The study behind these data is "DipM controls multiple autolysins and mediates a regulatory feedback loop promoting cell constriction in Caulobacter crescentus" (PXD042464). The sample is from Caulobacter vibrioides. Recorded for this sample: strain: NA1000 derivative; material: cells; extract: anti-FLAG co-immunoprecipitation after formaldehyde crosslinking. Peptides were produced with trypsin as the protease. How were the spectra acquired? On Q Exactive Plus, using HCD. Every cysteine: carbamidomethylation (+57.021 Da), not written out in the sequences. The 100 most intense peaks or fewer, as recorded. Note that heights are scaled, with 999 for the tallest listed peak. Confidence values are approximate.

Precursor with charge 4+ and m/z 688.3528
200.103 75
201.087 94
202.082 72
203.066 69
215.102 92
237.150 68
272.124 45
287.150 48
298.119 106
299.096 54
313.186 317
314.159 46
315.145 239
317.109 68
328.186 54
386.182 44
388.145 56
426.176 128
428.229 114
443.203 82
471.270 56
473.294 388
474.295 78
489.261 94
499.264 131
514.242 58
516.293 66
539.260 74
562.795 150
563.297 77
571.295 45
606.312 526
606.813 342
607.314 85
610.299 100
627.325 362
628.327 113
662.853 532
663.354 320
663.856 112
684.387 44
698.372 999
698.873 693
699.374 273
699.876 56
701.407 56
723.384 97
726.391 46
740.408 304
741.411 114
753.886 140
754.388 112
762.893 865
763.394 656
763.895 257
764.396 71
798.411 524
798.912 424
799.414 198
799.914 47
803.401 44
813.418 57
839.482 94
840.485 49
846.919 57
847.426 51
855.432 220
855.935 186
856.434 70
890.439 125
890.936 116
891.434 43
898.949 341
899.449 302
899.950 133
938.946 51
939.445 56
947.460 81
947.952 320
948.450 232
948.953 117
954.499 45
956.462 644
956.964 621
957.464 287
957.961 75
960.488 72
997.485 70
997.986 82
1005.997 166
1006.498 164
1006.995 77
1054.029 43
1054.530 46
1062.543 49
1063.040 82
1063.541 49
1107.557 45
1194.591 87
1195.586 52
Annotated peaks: 473.294: y4, 237.150: y4++, 701.407: y6, 489.261: y8++, 562.795: y9++, 606.312: y10++, 662.853: y11++, 698.372: y12++, 762.893: y13++, 798.411: y14++, 855.432: y15++, 898.949: y16++, 956.462: y17++, 1005.997: y18++, 1062.543: y19++, 313.186: b3, 499.264: b4, 627.325: b5, 740.408: b6, 839.482: b7, 954.499: b8, 571.295: y5-NH3, 960.488: y8-NH3, 1107.557: y9-NH3, 1194.591: y10-NH3, 753.886: y13-H2O++, 846.919: y15-NH3++, 890.439: y16-NH3++, 947.460: y17-H2O++, 947.952: y17-NH3++, 997.485: y18-NH3++, 1054.029: y19-NH3++, 610.299: b5-NH3, 723.384: b6-NH3, 471.270: a4, 200.103: internal AQ, 201.087: internal AE, 202.082: internal SN, 203.066: internal DS, 215.102: internal VD, 272.124: internal AEA, 287.150: internal QW-CO, 299.096: internal DSN-H2O, 315.145: internal QW, 317.109: internal DSN, 328.186: internal LVD, 386.182: internal AQW, 388.145: internal DSNA, 428.229: internal WQL, 443.203: internal QWQ, 514.242: internal AQWQ, 474.295: y4 isotope, 563.297: y9++ isotope, 606.813: y10++ isotope, 607.314: y10++ 2nd isotope, 628.327: b5 isotope, 663.354: y11++ isotope, 663.856: y11++ 2nd isotope, 698.873: y12++ isotope, 699.374: y12++ 2nd isotope, 699.876: y12++ 3rd isotope, 741.411: b6 isotope, 754.388: y13-H2O++ isotope, 763.394: y13++ isotope, 763.895: y13++ 2nd isotope, 764.396: y13++ 3rd isotope, 798.912: y14++ isotope, 799.414: y14++ 2nd isotope, 799.914: y14++ 3rd isotope, 840.485: b7 isotope, 847.426: y15-NH3++ isotope, 855.935: y15++ isotope, 856.434: y15++ 2nd isotope, 890.936: y16-NH3++ isotope, 891.434: y16-NH3++ 2nd isotope, 899.449: y16++ isotope, 899.950: y16++ 2nd isotope, 948.450: y17-NH3++ isotope, 948.953: y17-NH3++ 2nd isotope, 956.964: y17++ isotope, 957.464: y17++ 2nd isotope, 957.961: y17++ 3rd isotope, 997.986: y18-NH3++ isotope, 1006.498: y18++ isotope, 1006.995: y18++ 2nd isotope, 1054.530: y19-NH3++ isotope, 1063.040: y19++ isotope, 1063.541: y19++ 2nd isotope, 1195.586: y10-NH3 isotope
Proposed sequence: IAQWQLVDSNAEALSFFELDAARR (0.99)
Mods: none
Formula: C123H188N34O38
Calculated mass: 2749.3824 Da
Intensity explained: 96%
Cleavages seen: 16 of 23
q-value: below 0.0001
From protein: Soluble lytic murein transglycosylase SdpA (sdpA, A0A0H3C7P1)
Position in protein: 89-112
Species: Caulobacter vibrioides